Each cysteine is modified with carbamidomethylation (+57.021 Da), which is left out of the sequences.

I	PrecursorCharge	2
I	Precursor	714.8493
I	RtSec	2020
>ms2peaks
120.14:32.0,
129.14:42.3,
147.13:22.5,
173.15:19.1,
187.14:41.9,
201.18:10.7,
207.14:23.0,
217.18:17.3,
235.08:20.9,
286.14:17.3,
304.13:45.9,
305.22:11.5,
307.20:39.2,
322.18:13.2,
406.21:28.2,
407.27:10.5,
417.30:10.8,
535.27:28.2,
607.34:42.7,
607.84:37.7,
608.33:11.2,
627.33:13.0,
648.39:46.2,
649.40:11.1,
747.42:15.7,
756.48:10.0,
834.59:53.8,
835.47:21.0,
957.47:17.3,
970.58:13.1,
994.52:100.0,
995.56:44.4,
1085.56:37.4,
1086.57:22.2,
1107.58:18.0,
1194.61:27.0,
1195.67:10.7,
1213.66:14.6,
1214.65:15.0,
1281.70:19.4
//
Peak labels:
147.13,y1+ +K
307.20,y2+ +C
406.21,y3+ +V
535.27,y4+ +E
648.39,y5+ +L
747.42,y6+ +V
834.59,y7+ +S
994.52,y8+ +C
1107.58,y9+ +L
1194.61,y10+ +S
1281.70,y11+ +S
235.08,b2+ +FS
322.18,b3+ +S
129.14,y1-H2O+
217.18,b2-H2O+
304.13,b3-H2O+
417.30,b4-H2O+
207.14,a2+
649.40,y5+ 13C
835.47,y7+ 13C
995.56,y8+ 13C
1195.67,y10+ 13C
Putative peptide: FSSLCSVLEVCK (prob. 99%)
Modified residues: only the fixed ones
Theoretical neutral mass: 1427.6789 Da
Explained intensity: 64%
Bond coverage: 11 of 11
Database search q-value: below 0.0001
Source protein: UDP-glucose/GDP-mannose dehydrogenase (Nmar_0094, A9A133)
Neutral mass: 1427.684 Da

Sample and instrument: The biological source of the sample is Nitrosopumilus maritimus SCM1. Experimental condition: strain: SCM1; material: whole cells; medium: trace metal clean medium with 1 mM ammonia. Enzyme: trypsin. Spectra were acquired on Orbitrap Fusion. Fragment tolerance: 0.5 m/z.